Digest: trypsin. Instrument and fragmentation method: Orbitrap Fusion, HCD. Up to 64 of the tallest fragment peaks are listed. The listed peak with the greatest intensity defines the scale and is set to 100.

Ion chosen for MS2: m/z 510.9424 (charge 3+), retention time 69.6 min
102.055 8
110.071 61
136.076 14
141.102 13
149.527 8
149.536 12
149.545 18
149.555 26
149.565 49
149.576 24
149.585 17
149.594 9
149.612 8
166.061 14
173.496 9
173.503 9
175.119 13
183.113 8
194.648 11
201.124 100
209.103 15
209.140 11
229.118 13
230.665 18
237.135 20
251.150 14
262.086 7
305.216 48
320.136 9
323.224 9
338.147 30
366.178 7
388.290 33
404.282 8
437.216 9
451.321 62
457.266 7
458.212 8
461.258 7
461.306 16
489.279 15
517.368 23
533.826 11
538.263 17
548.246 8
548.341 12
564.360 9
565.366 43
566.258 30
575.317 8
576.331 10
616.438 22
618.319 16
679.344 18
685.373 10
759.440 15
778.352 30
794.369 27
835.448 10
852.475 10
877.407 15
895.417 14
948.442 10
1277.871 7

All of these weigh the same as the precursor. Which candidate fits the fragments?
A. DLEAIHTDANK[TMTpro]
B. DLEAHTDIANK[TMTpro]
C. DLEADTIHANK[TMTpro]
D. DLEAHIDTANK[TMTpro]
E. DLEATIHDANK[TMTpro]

Answer: D (DLEAHIDTANK[TMTpro]). Matched fragment ions of the b and y series: 6 for A, 5 for B, 4 for C, 8 for D and 4 for E.

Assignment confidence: 0.99
Interpreted peaks: 102.055 -> imm. E, 110.071 -> imm. H, 201.124 -> a2, 229.118 -> b2, 305.216 -> whole tag, 320.136 -> EAH-H2O internal, 338.147 -> EAH internal, 366.178 -> HID internal, 437.216 -> AHID internal, 451.321 -> y1, 538.263 -> a5, 548.246 -> b5-H2O, 548.341 -> y2-NH3, 565.366 -> y2, 566.258 -> b5, 679.344 -> b6, 794.369 -> b7, 835.448 -> y5-NH3, 852.475 -> y5, 877.407 -> b8-H2O, 895.417 -> b8, 948.442 -> b9-H2O